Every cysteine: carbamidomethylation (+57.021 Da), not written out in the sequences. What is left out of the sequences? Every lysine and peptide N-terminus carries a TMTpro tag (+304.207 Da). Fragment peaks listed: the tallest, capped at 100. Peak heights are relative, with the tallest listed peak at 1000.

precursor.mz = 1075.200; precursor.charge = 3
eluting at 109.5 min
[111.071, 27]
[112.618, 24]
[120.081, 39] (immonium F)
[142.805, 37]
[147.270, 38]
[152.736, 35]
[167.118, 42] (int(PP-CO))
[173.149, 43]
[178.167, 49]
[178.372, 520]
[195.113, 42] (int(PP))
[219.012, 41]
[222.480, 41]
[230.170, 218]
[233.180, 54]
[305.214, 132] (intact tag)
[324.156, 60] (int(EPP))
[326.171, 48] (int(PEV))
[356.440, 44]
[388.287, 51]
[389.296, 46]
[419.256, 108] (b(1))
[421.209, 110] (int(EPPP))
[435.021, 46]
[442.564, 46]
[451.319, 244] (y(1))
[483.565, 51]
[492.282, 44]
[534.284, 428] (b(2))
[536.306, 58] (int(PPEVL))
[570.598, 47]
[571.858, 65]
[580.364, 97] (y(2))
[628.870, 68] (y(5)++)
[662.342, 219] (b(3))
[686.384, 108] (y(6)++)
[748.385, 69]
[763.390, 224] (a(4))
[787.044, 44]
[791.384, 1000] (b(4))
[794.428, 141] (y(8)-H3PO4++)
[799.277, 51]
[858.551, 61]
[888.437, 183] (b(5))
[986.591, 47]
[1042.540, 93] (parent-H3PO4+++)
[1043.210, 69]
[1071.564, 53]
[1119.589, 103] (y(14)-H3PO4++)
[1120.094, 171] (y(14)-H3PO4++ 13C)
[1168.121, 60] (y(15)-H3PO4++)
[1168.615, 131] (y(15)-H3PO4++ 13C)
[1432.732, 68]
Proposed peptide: NDQEPPPEVLDFS[Phospho]DDEKEK 99%
Elemental formula: C119[13C]21H219N26[15N]6O51P
Intensity explained: 66%
Cleavages seen: 9 of 18
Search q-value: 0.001
Protein: H/ACA ribonucleoprotein complex non-core subunit NAF1 (Naf1, Q3UMQ8)
Residues: 296-314
Protein's organism: Mus musculus
Measured neutral mass: 3222.578 Da
Order not fixed by the main ion series: P6-S13, D15-K17

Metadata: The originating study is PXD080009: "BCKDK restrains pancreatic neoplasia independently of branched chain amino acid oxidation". The sample was sourced from Mus musculus. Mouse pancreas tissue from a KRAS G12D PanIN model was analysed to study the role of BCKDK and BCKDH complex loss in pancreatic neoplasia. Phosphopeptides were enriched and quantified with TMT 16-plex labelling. Pancreas ground under liquid nitrogen, lysed with SDC, S-trap tryptic digestion, TMTpro 16-plex labelling, Fe-NTA phosphopeptide enrichment, nanoLC Orbitrap Fusion Lumos with FAIMS, DDA hrMS2. Sample details: material: pancreas tissue; extract: phosphopeptide enrichment (Fe-NTA). The digestion used trypsin. Fragmentation by HCD; spectra measured on Orbitrap Fusion Lumos.